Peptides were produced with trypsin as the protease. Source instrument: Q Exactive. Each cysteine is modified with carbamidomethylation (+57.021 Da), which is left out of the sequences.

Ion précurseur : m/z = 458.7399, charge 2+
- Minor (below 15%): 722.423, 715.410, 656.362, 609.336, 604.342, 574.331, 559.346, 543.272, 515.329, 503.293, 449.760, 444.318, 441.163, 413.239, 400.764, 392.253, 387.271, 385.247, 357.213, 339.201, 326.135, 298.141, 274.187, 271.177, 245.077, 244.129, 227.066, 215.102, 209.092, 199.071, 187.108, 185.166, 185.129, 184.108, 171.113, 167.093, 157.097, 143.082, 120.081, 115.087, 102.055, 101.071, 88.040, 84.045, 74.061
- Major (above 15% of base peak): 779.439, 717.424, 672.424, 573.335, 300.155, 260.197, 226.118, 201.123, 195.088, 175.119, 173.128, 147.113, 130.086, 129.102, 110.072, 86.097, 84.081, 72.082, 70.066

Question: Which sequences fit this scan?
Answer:
- EDVDALVR (confident)

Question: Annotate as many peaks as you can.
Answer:
72.082,V immonium
84.045,E-H2O immonium
86.097,L/I immonium
88.040,D immonium
102.055,a(1)
175.119,y(1)
227.066,b(2)-H2O
245.077,b(2)
274.187,y(2)
300.155,internal DAL
326.135,b(3)-H2O
387.271,y(3)
441.163,b(4)-H2O
573.335,y(5)
Likely also present: DKLDAIIK (2+, m/z 458.28): y(1) 147.113, b(2) 244.129, y(2) 260.197, b(3) 357.213, y(4) 444.318, y(5) 559.346, b(6) 656.362, y(6) 672.424